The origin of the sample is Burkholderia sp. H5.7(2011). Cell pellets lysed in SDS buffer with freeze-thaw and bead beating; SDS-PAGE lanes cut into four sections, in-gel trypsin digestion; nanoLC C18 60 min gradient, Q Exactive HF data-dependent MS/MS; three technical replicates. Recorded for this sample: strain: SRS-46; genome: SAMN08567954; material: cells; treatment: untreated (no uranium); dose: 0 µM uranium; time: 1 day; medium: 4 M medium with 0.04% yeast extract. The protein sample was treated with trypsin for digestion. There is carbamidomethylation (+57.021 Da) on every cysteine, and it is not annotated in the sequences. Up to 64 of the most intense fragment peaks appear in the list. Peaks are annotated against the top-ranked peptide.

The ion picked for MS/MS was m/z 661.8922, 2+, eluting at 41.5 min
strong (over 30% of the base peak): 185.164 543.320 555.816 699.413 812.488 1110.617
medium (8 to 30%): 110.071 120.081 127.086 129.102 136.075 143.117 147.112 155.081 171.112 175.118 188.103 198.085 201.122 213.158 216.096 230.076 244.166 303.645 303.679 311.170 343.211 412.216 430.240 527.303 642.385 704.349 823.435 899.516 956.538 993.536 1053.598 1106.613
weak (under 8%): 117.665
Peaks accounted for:
int. GP-CO: 127.086
int. LG-CO: 143.117
int. GP: 155.081
int. LG: 171.112
y(1): 175.118
a(2): 185.164
int. SL: 201.122
b(2): 213.158
int. VGPG: 311.170
y(3): 343.211
int. PGSLG: 412.216
y(4): 430.240
y(11)²⁺: 527.303
y(5): 543.320
y(12)²⁺: 555.816
y(6): 642.385
y(7): 699.413
y(8): 812.488
y(9): 899.516
y(10): 956.538
y(11): 1053.598
y(12): 1110.617
Leading candidate: IVGPGSLGVLSPAR
Reliability: high, 99%
Mods: none
Molecular formula: C59H103N17O17
Calculated monoisotopic mass: 1321.7718 Da
Error: -1.5 ppm
Backbone bonds with an ion: 11 of 13
Neutral mass: 1321.770 Da